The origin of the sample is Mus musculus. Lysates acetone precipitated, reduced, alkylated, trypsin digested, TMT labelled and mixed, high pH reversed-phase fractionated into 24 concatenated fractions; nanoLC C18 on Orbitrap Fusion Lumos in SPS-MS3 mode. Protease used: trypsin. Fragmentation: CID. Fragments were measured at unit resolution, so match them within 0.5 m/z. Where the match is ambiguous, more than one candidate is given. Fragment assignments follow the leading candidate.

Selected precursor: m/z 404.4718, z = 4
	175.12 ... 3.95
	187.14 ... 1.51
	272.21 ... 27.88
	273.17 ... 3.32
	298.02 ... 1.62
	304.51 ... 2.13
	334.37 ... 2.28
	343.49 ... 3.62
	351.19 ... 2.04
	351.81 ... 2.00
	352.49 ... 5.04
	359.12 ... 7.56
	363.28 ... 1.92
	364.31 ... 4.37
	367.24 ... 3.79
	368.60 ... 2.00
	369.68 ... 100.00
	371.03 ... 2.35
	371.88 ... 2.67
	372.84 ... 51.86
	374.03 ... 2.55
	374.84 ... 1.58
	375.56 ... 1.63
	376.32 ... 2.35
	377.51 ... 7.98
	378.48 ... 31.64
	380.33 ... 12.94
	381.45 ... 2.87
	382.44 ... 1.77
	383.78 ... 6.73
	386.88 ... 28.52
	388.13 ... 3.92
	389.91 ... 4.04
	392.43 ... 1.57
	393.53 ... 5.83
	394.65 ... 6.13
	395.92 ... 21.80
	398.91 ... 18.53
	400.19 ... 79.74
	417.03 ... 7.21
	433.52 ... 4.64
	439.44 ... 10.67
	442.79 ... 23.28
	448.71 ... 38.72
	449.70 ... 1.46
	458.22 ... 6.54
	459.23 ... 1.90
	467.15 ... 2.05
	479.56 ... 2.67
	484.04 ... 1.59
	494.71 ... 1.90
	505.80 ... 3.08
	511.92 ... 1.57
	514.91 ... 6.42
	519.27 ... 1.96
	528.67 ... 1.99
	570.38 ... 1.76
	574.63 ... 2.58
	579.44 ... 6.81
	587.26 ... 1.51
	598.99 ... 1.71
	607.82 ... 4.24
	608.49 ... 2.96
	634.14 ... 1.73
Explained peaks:
mz,ion
175.12,y(1)
272.21,y(2)
367.24,b(1)
386.88,b(8)+++
400.19,precursor-H2O++++
442.79,b(10)-H2O+++
448.71,b(10)+++
458.22,y(4)
459.23,y(4) M+1
Interpretation: [+229.1629]-HTHRPVAEGEPR
Reliability: high, 99%
Formula: C66[13C]4H112N23[15N]O20; Monoisotopic mass: 1613.8589 Da; Backbone bonds with an ion: 4 of 11; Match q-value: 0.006; Precursor neutral mass: 1613.858 Da